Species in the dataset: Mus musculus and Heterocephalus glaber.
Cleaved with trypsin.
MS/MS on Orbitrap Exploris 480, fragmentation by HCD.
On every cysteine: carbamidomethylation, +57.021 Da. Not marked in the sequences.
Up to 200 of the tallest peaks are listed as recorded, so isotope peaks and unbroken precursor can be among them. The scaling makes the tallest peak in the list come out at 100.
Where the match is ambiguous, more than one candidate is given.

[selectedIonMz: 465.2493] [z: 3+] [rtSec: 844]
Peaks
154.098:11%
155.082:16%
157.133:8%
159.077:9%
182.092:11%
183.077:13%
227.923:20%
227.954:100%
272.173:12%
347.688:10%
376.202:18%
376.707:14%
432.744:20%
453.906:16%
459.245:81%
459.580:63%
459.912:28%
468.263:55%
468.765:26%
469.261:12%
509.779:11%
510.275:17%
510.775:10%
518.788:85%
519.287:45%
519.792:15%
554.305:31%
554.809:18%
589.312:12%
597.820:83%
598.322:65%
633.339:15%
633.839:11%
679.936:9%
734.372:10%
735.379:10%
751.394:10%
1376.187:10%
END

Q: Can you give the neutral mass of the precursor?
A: The neutral mass is 1392.726 Da, from (m/z − 1.00728) × 3.

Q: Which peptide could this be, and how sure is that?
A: QASATALGHERPR
Posterior probability: 99%
Alternatives: none

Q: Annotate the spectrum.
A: 518.788 = y9++, 597.820 = y11++, 459.245 = parent-H2O+++, 598.322 = y11++ iso1, 459.580 = parent-H2O+++ iso1, 468.263 = y8++, 519.287 = y9++ iso1, 554.305 = y10++, 459.912 = parent-H2O+++ iso2, 468.765 = y8++ iso1, 432.744 = y7++, 554.809 = y10++ iso1, 376.202 = y6++, 510.275 = y9-NH3++, 519.792 = y9++ iso2, 633.339 = y12++, 376.707 = y6++ iso1, 183.077 = b2-NH3, 272.173 = y2, 589.312 = y11-NH3++, 633.839 = y12++ iso1, 509.779 = y9-H2O++, 182.092 = b2-H2O, 510.775 = y9-NH3++ iso1, 751.394 = y6, 347.688 = y5++, 734.372 = y6-NH3, 159.077 = internal AS